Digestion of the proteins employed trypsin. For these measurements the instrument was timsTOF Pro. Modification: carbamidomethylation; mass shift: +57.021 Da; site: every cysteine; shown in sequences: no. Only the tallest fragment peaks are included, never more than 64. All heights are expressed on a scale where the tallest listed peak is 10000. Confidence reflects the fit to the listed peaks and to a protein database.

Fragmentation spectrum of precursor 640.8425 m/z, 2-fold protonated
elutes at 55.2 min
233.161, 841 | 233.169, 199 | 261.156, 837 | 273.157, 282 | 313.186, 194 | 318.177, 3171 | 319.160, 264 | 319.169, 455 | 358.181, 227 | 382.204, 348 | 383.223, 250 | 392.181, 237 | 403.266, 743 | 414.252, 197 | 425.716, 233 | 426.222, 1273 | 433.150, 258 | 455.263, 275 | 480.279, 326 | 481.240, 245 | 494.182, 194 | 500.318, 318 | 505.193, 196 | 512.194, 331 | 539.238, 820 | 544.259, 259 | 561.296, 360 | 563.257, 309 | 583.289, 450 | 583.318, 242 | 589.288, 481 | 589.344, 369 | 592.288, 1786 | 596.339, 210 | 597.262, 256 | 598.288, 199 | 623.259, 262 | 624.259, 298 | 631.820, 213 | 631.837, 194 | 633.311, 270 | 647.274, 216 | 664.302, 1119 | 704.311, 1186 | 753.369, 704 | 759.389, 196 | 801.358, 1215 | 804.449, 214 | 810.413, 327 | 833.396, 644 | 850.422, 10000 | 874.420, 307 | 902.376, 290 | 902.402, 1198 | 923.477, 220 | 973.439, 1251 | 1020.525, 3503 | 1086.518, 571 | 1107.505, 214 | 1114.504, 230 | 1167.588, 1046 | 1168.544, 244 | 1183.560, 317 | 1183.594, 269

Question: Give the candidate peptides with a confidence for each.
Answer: IFGLPITNYDK (99%)

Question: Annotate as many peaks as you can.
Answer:
233.161  a2
261.156  b2
318.177  b3
425.716  y7(2+)
494.182  TNYD internal
539.238  y4
589.288  PITNY internal
623.259  y5-17
631.837  parent-18(2+)
753.369  y6
833.396  y7-17
850.422  y7
1020.525  y9
1167.588  y10

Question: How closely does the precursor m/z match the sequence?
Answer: We calculate m/z 640.8479, so the error is -8.4 ppm.